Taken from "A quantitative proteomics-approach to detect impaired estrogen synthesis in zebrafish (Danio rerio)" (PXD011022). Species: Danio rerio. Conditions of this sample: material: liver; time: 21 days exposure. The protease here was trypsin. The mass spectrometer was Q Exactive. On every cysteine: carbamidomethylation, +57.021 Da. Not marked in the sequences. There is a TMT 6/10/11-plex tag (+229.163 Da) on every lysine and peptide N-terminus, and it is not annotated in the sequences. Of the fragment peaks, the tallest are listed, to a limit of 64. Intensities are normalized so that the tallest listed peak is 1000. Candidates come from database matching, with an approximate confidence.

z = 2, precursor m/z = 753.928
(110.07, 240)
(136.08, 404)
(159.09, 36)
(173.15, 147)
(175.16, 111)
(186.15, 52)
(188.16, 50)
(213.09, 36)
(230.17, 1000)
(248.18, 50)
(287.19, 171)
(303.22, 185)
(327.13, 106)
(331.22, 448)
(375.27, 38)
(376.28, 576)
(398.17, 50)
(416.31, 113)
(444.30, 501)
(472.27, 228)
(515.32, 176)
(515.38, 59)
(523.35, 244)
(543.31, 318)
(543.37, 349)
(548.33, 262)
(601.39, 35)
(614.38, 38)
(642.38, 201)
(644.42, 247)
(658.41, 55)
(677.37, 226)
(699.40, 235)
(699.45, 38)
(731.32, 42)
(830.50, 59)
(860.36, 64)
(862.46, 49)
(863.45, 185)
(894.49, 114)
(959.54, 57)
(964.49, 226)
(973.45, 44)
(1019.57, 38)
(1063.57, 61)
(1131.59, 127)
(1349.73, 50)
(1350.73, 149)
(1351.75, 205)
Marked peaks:
- 376.28: y1 +K
- 548.33: y3 +GD
- 677.37: y4 +E
- 863.45: y5 +W
- 964.49: y6 +T
- 1063.57: y7 +V
- 331.22: b1 +T
- 444.30: b2 +L
- 543.37: b3 +V
- 644.42: b4 +T
- 830.50: b5 +W
- 959.54: b6 +E
- 1131.59: b8 +GD
- 303.22: a1
- 416.31: a2
- 515.38: a3
- 159.09: imm(W)
- 230.17: whole tag
Candidate peptides: {"TLVTWEGDK": "99%"}
Calculated mass: 1505.8495 Da
Explained intensity: 56%
Bond coverage: 7 of 8
Protein's organism: Danio rerio
Measured neutral mass: 1505.841 Da
Another precursor seems to contribute: GANAVGYTNYPDNAVFK, charge 3, m/z 753.73; its peaks: b3 472.27, y2 523.35, b4 543.31, b5 642.38, b6 699.40, b7 862.46, y7 1019.57